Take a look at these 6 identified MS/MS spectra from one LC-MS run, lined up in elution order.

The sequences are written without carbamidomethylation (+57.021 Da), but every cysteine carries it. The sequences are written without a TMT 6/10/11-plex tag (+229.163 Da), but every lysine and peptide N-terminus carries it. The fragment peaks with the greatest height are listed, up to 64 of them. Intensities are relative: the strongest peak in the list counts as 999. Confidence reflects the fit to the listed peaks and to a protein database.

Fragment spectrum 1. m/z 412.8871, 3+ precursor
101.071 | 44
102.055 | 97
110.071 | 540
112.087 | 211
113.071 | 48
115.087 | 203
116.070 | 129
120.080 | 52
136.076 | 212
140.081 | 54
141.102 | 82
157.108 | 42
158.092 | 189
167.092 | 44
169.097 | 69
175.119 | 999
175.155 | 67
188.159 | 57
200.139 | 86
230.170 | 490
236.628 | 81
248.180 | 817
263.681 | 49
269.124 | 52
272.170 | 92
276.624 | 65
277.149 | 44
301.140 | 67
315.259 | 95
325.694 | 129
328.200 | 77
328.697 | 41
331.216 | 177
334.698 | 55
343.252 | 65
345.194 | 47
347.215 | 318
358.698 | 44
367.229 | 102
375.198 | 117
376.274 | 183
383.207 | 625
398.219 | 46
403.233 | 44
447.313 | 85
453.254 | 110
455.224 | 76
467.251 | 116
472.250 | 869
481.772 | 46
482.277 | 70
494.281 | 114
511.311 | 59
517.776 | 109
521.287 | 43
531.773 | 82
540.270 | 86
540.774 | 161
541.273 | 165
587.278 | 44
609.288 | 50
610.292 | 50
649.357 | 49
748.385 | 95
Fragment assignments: imm(E) (102.06); imm(R-NH3) (112.09); imm(Y) (136.08); int PA-CO (141.10); y1-H2O (157.11); y1-NH3 (158.09); int PA (169.10); y1 (175.12); cleaved tag (230.17); y4++ (236.63); b3++ (325.69); b1 (331.22); y3 (375.20); b4++ (383.21); y4-NH3 (455.22); b6++ (467.25); y4 (472.25); b2 (494.28); b7++ (531.77); y5 (587.28); b4-NH3 (748.39)
Proposed peptide: TYRDPAER (confidence 0.99)
Mods: only the fixed ones
Theoretical neutral mass: 1235.6461 Da
Error: -5.4 ppm
Neutral mass: 1235.639 Da
Stretches of unproven order: none

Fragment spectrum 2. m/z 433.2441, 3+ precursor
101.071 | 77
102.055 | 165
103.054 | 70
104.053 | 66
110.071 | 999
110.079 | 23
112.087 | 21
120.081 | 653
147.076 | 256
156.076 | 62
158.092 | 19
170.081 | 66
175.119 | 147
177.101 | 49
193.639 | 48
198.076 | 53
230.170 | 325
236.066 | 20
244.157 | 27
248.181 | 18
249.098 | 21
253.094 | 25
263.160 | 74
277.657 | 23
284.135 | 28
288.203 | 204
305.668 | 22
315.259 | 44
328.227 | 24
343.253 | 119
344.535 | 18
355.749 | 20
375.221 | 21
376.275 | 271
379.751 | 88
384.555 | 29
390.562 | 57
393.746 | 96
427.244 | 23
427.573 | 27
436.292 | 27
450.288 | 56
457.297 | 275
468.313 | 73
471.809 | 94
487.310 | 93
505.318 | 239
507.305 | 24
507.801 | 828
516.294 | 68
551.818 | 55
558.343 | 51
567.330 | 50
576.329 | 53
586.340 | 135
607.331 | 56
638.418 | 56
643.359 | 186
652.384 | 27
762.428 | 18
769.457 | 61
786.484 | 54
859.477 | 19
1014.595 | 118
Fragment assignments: imm(Q) (101.07); imm(M) (104.05); imm(H) (110.07); imm(R-NH3) (112.09); y1 (147.08); b1++ (193.64); cleaved tag (230.17); int DH (253.09); y2 (284.14); b4++ (328.23); b5++ (393.75); precursor-H2O+++ (427.24); precursor-NH3+++ (427.57); b6++ (450.29); b2-NH3 (468.31); b7++ (507.80); b8-H2O++ (567.33); b8++ (576.33); b4-NH3 (638.42); b5-NH3 (769.46); b5 (786.48); b7 (1014.60)
Proposed peptide: RVLGMLDHQ (confidence 0.98)
Mods: only the fixed ones
Theoretical neutral mass: 1296.7175 Da
Error: -5.4 ppm
Neutral mass: 1296.710 Da
Stretches of unproven order: V2-G4

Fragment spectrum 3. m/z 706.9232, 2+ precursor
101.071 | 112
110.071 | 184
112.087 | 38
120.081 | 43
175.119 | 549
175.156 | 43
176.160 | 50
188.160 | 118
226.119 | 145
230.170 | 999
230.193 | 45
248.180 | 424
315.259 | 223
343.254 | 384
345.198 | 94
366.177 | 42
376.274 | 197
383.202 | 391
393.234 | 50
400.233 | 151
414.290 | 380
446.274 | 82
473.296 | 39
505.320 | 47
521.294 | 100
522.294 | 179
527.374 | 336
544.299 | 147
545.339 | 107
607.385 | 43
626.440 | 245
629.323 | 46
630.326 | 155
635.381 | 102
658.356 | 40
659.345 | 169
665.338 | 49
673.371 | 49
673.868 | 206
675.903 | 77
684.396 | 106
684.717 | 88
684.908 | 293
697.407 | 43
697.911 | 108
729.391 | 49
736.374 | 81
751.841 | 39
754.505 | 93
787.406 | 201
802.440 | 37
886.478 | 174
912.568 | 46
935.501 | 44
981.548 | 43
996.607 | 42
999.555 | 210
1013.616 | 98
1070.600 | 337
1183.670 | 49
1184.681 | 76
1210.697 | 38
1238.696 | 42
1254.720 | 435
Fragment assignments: imm(Q) (101.07); imm(R-NH3) (112.09); y1 (175.12); int PQ (226.12); cleaved tag (230.17); a1 (315.26); b1 (343.25); y3-NH3 (383.20); y3 (400.23); b2 (414.29); b3 (527.37); b4 (626.44); y6 (659.35); precursor-H2O++ (697.91); b5 (754.51); y7 (787.41); y8 (886.48); b7 (912.57); y9-H2O (981.55); y9 (999.56); b8 (1013.62); y10 (1070.60)
Proposed peptide: LALVQGTTPQR (confidence 0.99)
Mods: only the fixed ones
Theoretical neutral mass: 1411.8350 Da
Error: -2.2 ppm
Neutral mass: 1411.832 Da
Stretches of unproven order: G6-T7, P9-Q10

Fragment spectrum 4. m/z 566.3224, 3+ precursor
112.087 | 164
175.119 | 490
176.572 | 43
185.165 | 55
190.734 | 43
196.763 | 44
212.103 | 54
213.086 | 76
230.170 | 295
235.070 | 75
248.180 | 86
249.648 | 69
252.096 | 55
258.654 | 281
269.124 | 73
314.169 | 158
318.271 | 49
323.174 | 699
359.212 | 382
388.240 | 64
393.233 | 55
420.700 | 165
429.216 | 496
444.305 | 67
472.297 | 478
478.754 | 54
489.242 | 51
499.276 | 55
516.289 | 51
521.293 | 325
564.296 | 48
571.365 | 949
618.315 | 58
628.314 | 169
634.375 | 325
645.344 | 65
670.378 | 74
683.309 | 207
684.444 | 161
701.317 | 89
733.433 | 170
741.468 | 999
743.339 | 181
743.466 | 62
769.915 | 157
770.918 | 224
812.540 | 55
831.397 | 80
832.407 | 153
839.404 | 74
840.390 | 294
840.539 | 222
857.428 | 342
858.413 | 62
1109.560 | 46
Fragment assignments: imm(R-NH3) (112.09); y1 (175.12); int PD (213.09); cleaved tag (230.17); y4++ (258.65); y5-H2O++ (314.17); y5++ (323.17); b1 (359.21); y3 (388.24); y7-NH3++ (420.70); y7++ (429.22); a2 (444.31); b2 (472.30); y8++ (478.75); y4-NH3 (499.28); b3 (571.37); y5-NH3 (628.31); y5 (645.34); int PDEQGR (683.31); b4 (684.44); b5 (741.47); y6-NH3 (743.34); a6 (812.54); y7-H2O (839.40); y7-NH3 (840.39); b6 (840.54); y7 (857.43); y10-NH3 (1109.56)
Proposed peptide: EIVIGVPDEQGRR (confidence 0.99)
Mods: only the fixed ones
Theoretical neutral mass: 1695.9471 Da
Error: -1.0 ppm
Neutral mass: 1695.945 Da
Stretches of unproven order: P7-D8, G11-R12

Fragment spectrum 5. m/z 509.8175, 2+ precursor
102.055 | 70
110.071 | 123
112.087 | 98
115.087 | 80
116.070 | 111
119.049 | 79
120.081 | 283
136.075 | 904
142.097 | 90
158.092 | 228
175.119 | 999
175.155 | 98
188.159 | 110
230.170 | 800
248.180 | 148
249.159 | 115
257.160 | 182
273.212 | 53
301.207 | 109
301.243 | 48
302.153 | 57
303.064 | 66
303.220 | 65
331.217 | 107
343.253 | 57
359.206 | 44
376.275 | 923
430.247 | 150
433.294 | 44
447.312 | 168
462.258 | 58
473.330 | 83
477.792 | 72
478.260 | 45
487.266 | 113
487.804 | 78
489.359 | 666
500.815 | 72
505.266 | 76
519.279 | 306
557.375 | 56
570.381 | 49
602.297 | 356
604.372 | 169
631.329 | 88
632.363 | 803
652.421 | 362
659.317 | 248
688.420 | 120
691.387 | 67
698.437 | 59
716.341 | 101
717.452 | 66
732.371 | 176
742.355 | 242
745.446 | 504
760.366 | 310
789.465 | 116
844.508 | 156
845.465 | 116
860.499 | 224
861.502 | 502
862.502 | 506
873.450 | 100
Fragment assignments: imm(R-NH3) (112.09); y1-NH3 (158.09); y1 (175.12); cleaved tag (230.17); y2-NH3 (257.16); int MGL (302.15); a1 (303.22); b1 (331.22); b2 (462.26); precursor-H2O++ (500.82); b3 (519.28); y5 (557.38); a4 (604.37); b4 (632.36); y6 (688.42); a5 (717.45); b5 (745.45); b6 (844.51)
Proposed peptide: TMGLIVR (confidence 0.99)
Mods: only the fixed ones
Theoretical neutral mass: 1017.6208 Da
Error: -0.3 ppm
Neutral mass: 1017.620 Da
Stretches of unproven order: none

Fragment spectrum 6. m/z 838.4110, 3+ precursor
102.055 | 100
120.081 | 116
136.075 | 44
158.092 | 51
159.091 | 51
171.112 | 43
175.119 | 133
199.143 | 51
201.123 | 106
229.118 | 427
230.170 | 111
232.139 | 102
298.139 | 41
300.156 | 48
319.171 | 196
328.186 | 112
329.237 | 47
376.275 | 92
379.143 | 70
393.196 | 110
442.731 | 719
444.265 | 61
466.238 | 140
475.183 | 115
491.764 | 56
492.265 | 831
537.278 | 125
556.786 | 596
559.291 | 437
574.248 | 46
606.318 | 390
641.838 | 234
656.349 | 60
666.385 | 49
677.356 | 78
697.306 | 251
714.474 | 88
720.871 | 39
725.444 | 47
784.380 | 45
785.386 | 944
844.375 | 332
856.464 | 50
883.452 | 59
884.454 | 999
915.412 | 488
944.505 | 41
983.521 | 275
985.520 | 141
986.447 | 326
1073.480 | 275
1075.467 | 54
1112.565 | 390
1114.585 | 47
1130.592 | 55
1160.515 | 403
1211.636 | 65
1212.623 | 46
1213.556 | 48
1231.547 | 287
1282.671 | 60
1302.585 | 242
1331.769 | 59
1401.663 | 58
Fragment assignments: imm(E) (102.06); imm(F) (120.08); y1-NH3 (158.09); int VA (171.11); y1 (175.12); int VV (199.14); int EV-CO (201.12); int EV (229.12); cleaved tag (230.17); y2 (232.14); int EVA (300.16); y3 (319.17); int EVV (328.19); b1 (329.24); int AFC (379.14); b2 (444.27); y4 (466.24); y5 (537.28); b3 (559.29); b4 (656.35); y6 (697.31); b5 (785.39); y7 (844.38); a6 (856.46); b6 (884.45); y8 (915.41); b7 (983.52); y9 (986.45); y10 (1073.48); b8 (1112.57); y11 (1160.52); b9 (1211.64); y12 (1231.55); b10 (1282.67); y13 (1302.59); y14 (1401.66)
Proposed peptide: VDDPEVVEVAASSAAFCAFSGR (confidence 0.99)
Mods: only the fixed ones
Theoretical neutral mass: 2512.2107 Da
Error: +0.2 ppm
Neutral mass: 2512.211 Da
Stretches of unproven order: none

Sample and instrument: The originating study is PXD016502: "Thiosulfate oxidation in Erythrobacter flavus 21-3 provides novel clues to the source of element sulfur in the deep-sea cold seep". Biological source: Qipengyuania flava. Sample details: strain: 21-3; genome: CP032228; material: cells; genotype: wild type; medium: 2216E marine broth in artificial seawater. Proteolysis was carried out with trypsin. Fragmentation by HCD; spectra measured on Q Exactive Plus.